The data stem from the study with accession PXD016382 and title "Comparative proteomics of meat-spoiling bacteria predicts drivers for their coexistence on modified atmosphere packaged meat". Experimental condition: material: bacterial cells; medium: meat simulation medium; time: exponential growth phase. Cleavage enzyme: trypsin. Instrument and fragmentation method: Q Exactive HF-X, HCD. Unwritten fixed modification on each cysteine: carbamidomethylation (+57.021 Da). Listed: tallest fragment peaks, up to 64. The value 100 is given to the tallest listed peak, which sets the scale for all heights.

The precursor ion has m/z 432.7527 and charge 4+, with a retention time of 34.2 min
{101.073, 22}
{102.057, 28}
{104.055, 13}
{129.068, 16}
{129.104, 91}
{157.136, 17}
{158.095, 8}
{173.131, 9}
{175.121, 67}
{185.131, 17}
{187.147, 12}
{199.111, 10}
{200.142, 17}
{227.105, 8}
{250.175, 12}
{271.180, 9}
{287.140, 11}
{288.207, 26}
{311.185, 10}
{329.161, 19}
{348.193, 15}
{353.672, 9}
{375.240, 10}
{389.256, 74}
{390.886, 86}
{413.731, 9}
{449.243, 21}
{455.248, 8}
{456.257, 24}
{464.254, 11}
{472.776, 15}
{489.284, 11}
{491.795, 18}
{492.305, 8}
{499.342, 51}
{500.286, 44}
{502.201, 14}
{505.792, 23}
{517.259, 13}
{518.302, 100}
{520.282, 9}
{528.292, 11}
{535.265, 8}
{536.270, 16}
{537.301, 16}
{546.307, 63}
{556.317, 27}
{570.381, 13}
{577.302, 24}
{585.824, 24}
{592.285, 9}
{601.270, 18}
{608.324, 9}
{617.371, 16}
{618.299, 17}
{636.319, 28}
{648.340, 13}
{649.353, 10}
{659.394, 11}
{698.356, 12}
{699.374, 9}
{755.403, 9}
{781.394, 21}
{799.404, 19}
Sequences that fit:
  IAKPSREEVTVETLR, secure
Mods: none
Calculated monoisotopic mass: 1726.9577 Da
Bonds covered: 8 of 14
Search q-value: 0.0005
Labelled peaks:
  518.302 y4+
  389.256 y3+
  175.121 y1+
  500.286 y4-H2O+
  102.057 immonium E
  556.317 b10++
  288.207 y2+
  456.257 b8++
  505.792 b9++
  185.131 b2+
  157.136 a2+
  617.371 y5+
  698.356 PSREEV internal
  271.180 y2-NH3+
  158.095 y1-NH3+